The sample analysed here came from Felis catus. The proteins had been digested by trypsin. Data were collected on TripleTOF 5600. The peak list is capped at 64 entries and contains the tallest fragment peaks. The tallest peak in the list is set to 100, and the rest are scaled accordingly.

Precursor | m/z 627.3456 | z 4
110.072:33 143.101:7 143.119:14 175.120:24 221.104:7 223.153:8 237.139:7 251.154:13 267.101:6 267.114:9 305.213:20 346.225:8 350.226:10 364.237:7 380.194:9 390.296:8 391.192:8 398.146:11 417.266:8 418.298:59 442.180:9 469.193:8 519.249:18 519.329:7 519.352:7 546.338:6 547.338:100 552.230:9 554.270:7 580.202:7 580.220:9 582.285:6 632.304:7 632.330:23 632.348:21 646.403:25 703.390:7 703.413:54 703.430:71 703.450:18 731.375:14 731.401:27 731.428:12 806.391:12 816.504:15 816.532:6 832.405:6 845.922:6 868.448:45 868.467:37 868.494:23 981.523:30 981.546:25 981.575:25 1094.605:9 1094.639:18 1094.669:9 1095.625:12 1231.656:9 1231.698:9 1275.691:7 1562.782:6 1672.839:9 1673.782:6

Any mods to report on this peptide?
Yes, record an iTRAQ 8-plex tag on the N-terminus.

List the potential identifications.
[iTRAQ8plex]-LEVGIQAMEHLIHVLQTDR - high, 99%

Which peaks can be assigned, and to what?
175.120	y1
391.192	y3
519.249	y4
632.330	y5
731.401	y6
868.467	y7
981.546	y8
1094.639	y9
1231.698	y10
1562.782	y13
845.922	y14^2
418.298	b1
547.338	b2
646.403	b3
703.430	b4
816.504	b5
1275.691	b9
1672.839	y14-H2O
390.296	a1
519.352	a2
364.237	int HLI
380.194	int EHL
398.146	int MEH
110.072	Imm-H
305.213	cleaved tag

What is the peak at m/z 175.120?
The ion observed at m/z 175.120 is y1. It represents the last residue (R), charge 1+.